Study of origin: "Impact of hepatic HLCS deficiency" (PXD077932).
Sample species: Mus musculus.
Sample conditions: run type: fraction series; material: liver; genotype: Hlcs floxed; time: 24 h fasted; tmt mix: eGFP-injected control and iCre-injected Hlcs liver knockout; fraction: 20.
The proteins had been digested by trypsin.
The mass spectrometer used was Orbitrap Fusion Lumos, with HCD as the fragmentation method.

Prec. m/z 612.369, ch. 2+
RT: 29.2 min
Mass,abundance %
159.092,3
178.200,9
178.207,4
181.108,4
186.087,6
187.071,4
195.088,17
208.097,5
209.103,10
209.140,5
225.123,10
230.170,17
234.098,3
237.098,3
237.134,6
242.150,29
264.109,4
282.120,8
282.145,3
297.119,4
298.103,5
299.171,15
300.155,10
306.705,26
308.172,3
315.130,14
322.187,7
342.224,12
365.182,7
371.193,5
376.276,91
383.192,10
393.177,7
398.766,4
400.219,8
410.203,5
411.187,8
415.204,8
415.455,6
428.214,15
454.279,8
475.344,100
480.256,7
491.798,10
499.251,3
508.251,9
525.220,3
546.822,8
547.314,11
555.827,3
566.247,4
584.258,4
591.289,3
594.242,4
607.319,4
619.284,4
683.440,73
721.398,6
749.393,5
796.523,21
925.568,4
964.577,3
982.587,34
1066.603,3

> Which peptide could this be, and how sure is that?
- LQGEIAHVK(+229.16) (prob. 99%)

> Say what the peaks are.
ion	m/z
internal AH-CO	181.11
internal QG	186.09
internal GE	187.07
internal AH	209.10
internal HV-CO	209.14
b2-NH3	225.12
tag ion	230.17
internal HV	237.13
b2	242.15
b3-NH3	282.15
internal QGE-H2O	297.12
b3	299.17
internal GEI	300.16
internal AHV	308.17
internal QGE	315.13
internal IAH	322.19
y4^2+	342.22
internal GEIA	371.19
y1	376.28
y5^2+	398.77
a4	400.22
b4-H2O	410.20
b4-NH3	411.19
b4	428.21
y6-H2O^2+	454.28
y2	475.34
y7^2+	491.80
y8-H2O^2+	546.82
y8-NH3^2+	547.31
y8^2+	555.83
y4	683.44
a7	721.40
b7	749.39
y5	796.52
y6	925.57
y7-H2O	964.58
y7	982.59

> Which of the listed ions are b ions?
b2, b3, b4 and b7.

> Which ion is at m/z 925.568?
mz=925.568; ion=y6; description=the last 6 residues (EIAHVK), charge 1+

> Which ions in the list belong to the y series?
y1, y2, y4, y5, y6, y7 and y8.